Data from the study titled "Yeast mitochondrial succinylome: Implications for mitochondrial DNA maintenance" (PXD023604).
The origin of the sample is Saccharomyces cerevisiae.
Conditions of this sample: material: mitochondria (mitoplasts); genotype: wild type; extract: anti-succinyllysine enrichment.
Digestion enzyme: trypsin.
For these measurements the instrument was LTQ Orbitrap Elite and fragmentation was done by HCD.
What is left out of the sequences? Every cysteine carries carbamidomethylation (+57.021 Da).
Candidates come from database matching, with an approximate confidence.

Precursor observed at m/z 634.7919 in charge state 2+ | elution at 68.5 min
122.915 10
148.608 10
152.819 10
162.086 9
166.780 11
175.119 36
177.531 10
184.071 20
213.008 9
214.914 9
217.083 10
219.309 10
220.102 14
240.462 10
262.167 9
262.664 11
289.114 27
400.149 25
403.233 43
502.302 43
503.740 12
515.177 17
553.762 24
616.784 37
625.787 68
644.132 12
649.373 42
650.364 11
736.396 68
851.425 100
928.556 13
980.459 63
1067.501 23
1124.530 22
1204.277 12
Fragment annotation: y1 +R at 175.119 | y2 +K(succ) at 403.233 | y3 +V at 502.302 | y4 +F at 649.373 | y5 +S at 736.396 | y6 +D at 851.425 | y7 +E at 980.459 | y8 +S at 1067.501 | y9 +G at 1124.530 | b4 at 289.114 | y9-H2O^2 at 553.762 | b3-H2O at 184.071 | b5-H2O at 400.149 | b6-H2O at 515.177 | precursor-H2O^2 at 625.787 | SE internal at 217.083
Putative IDs:
  GSGSEDSFVK(succ)R | 0.99
Theoretical neutral mass: 1267.5681 Da
Precursor mass error: +0.9 ppm
Explained intensity: 73%
Bond coverage: 9 of 10
Taxon: Saccharomyces cerevisiae
Neutral mass: 1267.569 Da